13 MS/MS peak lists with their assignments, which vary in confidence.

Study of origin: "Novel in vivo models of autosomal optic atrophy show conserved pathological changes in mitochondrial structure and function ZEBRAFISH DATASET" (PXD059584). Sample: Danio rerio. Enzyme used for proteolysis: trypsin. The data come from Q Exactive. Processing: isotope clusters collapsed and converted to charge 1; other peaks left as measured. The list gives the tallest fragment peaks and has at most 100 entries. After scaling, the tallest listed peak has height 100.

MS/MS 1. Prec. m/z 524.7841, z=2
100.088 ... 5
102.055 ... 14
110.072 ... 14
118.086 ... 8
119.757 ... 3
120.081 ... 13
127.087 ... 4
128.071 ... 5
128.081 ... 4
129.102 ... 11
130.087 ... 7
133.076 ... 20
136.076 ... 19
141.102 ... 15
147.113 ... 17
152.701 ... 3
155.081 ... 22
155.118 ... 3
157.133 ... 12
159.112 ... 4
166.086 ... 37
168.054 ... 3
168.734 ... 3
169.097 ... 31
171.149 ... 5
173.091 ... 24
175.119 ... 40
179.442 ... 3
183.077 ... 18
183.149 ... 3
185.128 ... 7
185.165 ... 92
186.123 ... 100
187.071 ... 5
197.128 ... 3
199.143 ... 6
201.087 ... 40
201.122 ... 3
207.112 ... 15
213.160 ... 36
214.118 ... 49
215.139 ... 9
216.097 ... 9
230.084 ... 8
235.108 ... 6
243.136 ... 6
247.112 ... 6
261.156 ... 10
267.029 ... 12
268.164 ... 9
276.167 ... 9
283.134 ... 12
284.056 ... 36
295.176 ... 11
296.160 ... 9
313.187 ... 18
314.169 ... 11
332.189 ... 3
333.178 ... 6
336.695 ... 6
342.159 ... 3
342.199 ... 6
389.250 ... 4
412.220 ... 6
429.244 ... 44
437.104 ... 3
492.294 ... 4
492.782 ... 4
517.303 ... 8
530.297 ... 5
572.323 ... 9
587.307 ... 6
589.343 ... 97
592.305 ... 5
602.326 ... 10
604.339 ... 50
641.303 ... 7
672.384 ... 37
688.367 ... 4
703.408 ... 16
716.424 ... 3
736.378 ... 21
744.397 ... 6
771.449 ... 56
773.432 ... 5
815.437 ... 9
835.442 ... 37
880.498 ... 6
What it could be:
- NVVM[Oxidation]PAVFR	high
Interpreted peaks: Imm-F = 120.081, y1 = 175.119, a2 = 186.123, b2 = 214.118, int(PAV) = 268.164, y5^2+ = 295.176, b3-17 = 296.160, b3 = 313.187, y4 = 492.294, p-64^2+ = 492.782, y5-17 = 572.323, y5 = 589.343, y6-64 = 672.384, y6 = 736.378, y7-64 = 771.449, y7 = 835.442

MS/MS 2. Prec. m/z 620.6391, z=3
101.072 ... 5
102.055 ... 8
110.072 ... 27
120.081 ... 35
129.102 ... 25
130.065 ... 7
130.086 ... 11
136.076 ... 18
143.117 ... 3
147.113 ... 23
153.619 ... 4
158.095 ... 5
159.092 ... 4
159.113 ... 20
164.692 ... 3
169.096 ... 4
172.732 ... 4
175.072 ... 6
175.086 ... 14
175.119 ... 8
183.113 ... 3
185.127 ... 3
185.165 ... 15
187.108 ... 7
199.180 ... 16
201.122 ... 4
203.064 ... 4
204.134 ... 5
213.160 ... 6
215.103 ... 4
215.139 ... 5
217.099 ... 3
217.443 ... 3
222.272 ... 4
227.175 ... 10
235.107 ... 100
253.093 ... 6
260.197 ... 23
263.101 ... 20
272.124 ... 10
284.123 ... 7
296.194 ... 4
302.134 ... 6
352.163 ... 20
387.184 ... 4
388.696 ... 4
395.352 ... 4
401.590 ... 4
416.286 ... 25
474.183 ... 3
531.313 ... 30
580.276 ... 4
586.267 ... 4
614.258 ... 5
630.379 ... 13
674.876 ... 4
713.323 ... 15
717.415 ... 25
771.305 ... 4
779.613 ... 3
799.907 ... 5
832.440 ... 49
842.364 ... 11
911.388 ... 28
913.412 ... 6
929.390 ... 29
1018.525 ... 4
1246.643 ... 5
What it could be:
- DFVDHVESVDSVDGVLK	high
Interpreted peaks: Imm-E = 102.055, Imm-H = 110.072, Imm-F = 120.081, y1-18 = 129.102, y1-17 = 130.086, y1 = 147.113, int(SV-28) = 159.113, int(SV-18) = 169.096, int(DS-28) = 175.072, int(VL-28) = 185.165, int(SV) = 187.108, int(DS) = 203.064, int(VL) = 213.160, int(VD) = 215.103, a2 = 235.107, int(DH) = 253.093, y2 = 260.197, b2 = 263.101, int(VDG) = 272.124, int(SVD-18) = 284.123, int(SVD) = 302.134, int(VDH) = 352.163, y4 = 416.286, y5 = 531.313, b5 = 614.258, y6 = 630.379, b6 = 713.323, y7 = 717.415, y8 = 832.440, b7 = 842.364, b8-18 = 911.388, b8 = 929.390, y10 = 1018.525, y12 = 1246.643

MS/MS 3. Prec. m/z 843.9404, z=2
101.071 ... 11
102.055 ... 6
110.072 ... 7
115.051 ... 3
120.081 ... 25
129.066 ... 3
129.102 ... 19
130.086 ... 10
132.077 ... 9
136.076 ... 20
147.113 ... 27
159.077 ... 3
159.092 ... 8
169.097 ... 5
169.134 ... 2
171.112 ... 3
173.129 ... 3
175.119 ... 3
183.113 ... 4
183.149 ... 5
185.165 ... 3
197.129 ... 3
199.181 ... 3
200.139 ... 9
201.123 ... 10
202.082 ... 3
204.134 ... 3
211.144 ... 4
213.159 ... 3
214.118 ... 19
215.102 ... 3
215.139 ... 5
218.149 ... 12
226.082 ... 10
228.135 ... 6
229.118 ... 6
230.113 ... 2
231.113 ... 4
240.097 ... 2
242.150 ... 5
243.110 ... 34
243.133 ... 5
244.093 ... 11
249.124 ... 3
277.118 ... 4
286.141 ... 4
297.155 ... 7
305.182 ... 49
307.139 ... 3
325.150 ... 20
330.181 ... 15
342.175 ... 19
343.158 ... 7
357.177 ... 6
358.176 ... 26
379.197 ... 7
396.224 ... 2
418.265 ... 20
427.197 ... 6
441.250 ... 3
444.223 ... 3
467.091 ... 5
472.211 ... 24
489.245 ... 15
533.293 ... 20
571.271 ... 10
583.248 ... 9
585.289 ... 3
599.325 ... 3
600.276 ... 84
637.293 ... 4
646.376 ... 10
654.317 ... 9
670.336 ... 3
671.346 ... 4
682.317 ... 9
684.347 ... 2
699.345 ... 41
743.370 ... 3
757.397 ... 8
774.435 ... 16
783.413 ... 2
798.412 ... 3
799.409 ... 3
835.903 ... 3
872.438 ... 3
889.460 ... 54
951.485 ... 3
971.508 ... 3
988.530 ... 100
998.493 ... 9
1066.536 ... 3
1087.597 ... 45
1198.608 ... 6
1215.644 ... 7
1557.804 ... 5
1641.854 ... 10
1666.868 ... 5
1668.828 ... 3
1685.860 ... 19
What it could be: no confident match

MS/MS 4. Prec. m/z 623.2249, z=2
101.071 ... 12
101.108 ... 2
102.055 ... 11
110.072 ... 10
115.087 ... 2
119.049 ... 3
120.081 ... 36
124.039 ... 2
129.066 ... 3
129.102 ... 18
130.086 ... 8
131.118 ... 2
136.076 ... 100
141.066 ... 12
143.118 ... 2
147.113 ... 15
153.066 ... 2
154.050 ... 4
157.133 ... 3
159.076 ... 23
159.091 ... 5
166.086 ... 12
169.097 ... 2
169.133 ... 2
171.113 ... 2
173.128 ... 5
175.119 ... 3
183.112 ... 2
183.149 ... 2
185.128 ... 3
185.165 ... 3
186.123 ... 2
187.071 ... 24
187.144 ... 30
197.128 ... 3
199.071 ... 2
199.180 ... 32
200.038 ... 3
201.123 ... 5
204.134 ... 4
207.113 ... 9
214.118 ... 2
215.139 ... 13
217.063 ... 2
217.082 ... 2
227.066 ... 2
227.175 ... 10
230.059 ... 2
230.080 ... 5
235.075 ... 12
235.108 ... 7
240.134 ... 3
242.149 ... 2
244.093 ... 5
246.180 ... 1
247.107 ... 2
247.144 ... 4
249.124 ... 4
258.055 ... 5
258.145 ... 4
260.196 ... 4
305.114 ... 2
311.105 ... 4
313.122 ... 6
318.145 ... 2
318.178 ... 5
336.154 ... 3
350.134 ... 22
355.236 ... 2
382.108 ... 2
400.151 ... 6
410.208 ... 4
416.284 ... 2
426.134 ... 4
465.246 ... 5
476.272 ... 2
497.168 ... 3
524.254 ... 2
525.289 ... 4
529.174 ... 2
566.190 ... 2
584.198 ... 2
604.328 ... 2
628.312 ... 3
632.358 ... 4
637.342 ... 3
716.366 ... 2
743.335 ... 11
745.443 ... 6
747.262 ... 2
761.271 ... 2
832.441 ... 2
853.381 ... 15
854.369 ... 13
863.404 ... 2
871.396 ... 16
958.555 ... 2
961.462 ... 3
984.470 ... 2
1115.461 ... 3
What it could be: unknown

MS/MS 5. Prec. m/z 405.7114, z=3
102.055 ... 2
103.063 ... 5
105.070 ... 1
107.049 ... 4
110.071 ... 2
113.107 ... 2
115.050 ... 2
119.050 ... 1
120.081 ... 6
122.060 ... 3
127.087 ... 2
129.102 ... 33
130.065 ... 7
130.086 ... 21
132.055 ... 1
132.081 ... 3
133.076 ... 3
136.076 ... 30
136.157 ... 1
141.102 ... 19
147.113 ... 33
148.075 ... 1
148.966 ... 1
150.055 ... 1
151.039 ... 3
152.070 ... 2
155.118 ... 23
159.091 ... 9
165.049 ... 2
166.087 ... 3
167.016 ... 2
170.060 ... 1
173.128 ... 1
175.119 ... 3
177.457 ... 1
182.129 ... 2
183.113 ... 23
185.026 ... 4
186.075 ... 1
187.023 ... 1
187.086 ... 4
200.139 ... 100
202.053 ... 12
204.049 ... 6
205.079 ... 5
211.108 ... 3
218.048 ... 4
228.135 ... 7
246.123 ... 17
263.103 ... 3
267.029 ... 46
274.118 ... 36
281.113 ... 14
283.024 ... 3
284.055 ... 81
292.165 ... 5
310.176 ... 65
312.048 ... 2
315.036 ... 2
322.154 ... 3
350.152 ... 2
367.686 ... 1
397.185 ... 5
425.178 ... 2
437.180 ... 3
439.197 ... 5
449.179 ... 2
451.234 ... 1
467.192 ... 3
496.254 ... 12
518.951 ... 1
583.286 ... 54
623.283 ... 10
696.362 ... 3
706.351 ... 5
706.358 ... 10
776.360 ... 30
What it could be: unknown

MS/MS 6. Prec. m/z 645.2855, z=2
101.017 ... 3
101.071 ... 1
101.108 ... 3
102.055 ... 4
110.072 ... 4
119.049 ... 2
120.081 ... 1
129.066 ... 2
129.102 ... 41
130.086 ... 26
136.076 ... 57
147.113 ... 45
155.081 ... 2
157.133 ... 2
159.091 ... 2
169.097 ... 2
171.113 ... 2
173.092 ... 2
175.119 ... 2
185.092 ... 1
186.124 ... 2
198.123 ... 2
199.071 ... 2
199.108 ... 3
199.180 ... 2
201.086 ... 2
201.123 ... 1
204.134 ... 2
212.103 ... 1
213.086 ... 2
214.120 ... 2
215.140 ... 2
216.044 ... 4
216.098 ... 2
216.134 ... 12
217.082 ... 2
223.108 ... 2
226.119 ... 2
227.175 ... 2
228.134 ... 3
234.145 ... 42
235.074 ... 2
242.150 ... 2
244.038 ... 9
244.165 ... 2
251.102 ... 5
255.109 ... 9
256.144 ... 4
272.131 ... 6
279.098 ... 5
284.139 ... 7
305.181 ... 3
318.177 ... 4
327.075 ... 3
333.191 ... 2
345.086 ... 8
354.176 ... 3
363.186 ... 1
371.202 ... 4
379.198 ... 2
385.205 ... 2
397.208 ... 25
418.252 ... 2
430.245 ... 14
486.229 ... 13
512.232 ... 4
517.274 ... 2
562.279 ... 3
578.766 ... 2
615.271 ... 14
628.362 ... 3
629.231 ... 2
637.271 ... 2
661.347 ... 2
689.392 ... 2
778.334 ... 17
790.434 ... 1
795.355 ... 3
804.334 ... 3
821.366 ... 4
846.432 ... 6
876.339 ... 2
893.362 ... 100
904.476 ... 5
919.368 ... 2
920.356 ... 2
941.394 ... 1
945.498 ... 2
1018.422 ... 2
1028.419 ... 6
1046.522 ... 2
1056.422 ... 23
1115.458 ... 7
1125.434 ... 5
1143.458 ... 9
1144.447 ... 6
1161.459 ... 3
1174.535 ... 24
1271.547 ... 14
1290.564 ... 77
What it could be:
- DRVDEYDYSK	fairly high
Interpreted peaks: Imm-K = 101.108, Imm-E = 102.055, y1-18 = 129.102, y1-17 = 130.086, Imm-Y = 136.076, y1 = 147.113, y2-18 = 216.134, int(YS-28) = 223.108, y2 = 234.145, int(YS) = 251.102, b2-17 = 255.109, b2 = 272.131, int(YD) = 279.098, b3-17 = 354.176, b3 = 371.202, y3-18 = 379.198, y3 = 397.208, b4 = 486.229, y4 = 512.232, y9-18^2+ = 578.766, b5 = 615.271, b6 = 778.334, y6 = 804.334, b7-17 = 876.339, b7 = 893.362, y7 = 919.368, y8 = 1018.422, b8 = 1056.422, a9 = 1115.458, b9-18 = 1125.434, b9 = 1143.458, y9 = 1174.535

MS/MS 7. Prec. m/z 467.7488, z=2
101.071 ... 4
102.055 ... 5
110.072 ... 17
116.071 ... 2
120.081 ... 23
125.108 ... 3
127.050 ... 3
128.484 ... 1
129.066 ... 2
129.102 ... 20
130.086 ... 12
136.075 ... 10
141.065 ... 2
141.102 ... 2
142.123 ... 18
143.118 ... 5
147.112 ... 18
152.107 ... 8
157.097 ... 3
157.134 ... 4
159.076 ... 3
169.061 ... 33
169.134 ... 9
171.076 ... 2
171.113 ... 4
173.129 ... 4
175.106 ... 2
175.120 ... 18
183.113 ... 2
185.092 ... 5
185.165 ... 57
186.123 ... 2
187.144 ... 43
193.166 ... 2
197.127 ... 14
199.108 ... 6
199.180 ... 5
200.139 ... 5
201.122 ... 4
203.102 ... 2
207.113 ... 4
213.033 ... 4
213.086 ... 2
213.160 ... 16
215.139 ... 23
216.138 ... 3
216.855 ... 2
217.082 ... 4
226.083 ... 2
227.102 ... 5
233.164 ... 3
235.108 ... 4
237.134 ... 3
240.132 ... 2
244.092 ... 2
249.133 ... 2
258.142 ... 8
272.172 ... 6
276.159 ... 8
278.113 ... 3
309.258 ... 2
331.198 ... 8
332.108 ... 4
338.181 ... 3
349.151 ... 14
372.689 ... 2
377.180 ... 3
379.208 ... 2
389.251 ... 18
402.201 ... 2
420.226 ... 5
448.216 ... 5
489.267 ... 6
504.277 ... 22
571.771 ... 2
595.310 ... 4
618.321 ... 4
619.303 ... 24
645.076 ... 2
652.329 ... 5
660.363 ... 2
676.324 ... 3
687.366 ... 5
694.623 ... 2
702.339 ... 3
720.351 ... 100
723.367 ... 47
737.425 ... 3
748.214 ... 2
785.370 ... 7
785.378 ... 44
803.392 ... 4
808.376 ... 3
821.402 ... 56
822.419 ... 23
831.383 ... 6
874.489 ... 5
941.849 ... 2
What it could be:
- LTTDDLTR	fairly high
Interpreted peaks: y1 = 175.120, a2 = 187.144, b2-18 = 197.127, b2 = 215.139, int(TDD) = 332.108, y3 = 389.251, y7-18^2+ = 402.201, y4 = 504.277, y5 = 619.303, y6-18 = 702.339, y6 = 720.351, y7-18 = 803.392, y7 = 821.402

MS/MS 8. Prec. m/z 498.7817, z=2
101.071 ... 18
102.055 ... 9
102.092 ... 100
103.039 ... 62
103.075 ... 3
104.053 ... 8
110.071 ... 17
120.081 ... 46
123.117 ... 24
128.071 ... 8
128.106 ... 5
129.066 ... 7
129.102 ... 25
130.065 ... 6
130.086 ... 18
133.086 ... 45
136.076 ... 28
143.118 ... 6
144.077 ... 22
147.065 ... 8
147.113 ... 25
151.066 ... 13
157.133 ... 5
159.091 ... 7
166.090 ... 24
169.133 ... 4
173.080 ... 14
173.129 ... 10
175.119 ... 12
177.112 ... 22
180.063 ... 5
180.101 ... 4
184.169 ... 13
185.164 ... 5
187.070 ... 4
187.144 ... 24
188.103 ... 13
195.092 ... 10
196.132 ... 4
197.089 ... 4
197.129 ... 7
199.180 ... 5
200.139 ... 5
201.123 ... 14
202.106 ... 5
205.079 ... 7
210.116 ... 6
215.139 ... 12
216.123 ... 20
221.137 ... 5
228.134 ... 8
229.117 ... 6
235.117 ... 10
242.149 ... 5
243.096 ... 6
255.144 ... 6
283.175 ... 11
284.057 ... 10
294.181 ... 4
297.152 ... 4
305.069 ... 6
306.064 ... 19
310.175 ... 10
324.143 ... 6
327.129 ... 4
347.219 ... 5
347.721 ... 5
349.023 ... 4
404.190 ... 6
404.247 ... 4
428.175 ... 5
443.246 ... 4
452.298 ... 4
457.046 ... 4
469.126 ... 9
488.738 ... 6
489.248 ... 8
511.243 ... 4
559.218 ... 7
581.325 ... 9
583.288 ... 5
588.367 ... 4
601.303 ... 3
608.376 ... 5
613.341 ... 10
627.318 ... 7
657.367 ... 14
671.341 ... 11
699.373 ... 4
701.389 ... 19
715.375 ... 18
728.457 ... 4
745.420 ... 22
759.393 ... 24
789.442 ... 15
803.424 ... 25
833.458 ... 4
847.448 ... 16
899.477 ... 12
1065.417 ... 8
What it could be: unknown

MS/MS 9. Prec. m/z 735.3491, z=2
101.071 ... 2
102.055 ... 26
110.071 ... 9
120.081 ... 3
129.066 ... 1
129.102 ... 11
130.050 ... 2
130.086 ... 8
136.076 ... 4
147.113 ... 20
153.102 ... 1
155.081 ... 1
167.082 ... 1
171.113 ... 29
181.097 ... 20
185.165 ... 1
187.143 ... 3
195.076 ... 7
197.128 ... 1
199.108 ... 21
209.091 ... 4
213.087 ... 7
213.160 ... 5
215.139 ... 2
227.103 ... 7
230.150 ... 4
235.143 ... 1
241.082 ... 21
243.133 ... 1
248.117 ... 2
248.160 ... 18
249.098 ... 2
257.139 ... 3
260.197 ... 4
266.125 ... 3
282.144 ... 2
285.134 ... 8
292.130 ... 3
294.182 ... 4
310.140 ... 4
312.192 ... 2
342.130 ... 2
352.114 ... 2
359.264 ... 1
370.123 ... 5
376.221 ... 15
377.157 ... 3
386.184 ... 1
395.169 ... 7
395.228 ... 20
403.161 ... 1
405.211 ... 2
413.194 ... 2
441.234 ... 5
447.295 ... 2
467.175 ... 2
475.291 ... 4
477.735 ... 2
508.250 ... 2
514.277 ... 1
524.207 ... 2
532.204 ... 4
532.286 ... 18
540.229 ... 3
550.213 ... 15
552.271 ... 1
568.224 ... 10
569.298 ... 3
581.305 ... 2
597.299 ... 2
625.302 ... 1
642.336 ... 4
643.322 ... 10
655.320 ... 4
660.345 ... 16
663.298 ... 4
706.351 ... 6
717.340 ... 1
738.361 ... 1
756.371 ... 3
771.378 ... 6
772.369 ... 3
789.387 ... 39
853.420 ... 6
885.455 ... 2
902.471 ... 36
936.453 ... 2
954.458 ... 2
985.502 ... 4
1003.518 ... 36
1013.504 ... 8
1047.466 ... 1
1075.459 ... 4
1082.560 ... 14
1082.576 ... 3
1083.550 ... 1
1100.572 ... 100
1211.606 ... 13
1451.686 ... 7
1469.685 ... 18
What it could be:
- AGALQM[Oxidation]SPTDSFTK	very low
Interpreted peaks: a2 = 101.071, Imm-F = 120.081, b2 = 129.066, y1-18 = 129.102, y1-17 = 130.086, y1 = 147.113, y2-18 = 230.150, y2 = 248.160, y3 = 395.228, b8 = 772.369, p = 1469.685

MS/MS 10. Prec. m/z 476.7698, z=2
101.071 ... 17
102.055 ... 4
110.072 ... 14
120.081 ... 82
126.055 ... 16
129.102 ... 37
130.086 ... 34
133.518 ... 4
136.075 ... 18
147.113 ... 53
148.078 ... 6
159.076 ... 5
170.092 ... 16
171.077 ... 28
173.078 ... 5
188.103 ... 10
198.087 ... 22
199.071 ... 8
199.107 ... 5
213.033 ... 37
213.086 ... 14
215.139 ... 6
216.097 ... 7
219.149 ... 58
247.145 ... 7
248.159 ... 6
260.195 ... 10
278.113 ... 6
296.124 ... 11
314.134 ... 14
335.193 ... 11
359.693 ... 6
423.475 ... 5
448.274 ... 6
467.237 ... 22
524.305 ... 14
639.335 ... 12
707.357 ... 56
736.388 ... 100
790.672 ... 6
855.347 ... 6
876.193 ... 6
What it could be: not identified

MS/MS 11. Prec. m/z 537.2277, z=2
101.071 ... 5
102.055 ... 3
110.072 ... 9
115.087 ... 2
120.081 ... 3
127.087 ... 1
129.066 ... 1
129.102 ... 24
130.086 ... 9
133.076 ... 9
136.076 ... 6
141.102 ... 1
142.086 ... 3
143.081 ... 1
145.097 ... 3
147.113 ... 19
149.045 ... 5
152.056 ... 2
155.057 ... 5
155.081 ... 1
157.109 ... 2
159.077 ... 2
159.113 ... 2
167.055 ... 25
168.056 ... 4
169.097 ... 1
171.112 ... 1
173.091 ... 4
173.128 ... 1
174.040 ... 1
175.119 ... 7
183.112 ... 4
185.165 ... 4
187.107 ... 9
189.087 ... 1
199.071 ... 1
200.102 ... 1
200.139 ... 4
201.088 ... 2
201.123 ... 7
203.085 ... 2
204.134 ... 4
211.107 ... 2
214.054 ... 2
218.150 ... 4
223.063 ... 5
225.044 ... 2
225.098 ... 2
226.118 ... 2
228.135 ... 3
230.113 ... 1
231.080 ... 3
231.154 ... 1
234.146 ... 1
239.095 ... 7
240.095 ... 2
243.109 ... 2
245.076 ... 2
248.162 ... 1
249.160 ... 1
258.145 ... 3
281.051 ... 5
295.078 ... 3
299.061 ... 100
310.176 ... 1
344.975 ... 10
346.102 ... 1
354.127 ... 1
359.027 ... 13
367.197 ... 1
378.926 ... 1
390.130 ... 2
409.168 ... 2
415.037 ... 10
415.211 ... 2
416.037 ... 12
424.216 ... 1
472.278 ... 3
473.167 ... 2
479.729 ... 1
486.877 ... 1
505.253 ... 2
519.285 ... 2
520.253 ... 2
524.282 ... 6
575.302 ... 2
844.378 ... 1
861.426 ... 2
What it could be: unassigned

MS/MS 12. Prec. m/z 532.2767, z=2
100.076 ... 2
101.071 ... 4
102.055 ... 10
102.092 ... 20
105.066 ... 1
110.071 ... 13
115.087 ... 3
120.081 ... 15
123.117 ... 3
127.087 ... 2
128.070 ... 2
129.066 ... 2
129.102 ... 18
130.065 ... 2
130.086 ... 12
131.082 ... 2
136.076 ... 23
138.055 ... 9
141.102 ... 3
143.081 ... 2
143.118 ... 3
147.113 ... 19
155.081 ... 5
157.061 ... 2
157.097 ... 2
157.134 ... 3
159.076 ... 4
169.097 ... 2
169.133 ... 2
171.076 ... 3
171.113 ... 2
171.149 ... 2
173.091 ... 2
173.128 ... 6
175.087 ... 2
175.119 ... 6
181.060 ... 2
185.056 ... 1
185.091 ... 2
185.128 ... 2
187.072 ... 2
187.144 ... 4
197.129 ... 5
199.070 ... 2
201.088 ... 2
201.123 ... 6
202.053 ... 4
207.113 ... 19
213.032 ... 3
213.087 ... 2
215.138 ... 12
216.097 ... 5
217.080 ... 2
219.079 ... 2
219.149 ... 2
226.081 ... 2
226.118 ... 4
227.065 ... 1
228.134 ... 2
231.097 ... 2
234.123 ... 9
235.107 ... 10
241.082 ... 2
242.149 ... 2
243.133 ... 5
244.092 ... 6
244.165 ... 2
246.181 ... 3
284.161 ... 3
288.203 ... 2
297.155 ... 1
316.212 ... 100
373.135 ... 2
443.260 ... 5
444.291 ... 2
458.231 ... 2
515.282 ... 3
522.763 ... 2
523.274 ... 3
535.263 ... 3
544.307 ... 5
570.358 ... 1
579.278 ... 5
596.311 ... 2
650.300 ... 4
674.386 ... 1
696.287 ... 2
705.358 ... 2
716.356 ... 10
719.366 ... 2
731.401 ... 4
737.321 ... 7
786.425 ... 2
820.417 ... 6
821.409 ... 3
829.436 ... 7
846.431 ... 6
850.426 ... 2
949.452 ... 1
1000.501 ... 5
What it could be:
- AYLGDTPQAK	medium
Interpreted peaks: Imm-Q = 101.071, y1-18 = 129.102, y1-17 = 130.086, Imm-Y = 136.076, y1 = 147.113, y2-17 = 201.123, a2 = 207.113, b2 = 235.107, int(PQA) = 297.155, y4 = 443.260, p-18^2+ = 523.274, y5 = 544.307, y7 = 716.356, y8 = 829.436

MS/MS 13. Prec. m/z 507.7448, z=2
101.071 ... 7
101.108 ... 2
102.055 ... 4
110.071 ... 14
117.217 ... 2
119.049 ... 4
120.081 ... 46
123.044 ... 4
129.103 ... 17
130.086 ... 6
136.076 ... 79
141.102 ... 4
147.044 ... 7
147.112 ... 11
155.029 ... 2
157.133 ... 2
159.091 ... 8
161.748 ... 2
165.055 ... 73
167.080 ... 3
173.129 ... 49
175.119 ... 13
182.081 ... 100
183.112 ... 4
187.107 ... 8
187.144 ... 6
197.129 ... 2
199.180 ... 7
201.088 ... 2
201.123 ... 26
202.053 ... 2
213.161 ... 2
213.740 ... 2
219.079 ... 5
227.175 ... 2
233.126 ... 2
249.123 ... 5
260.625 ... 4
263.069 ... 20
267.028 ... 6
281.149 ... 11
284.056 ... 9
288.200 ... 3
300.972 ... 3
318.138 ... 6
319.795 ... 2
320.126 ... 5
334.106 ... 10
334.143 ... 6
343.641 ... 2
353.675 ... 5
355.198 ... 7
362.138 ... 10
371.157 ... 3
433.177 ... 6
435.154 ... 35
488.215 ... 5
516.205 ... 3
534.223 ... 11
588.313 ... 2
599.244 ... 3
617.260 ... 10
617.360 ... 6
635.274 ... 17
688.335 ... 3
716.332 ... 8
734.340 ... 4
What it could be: no peptide assigned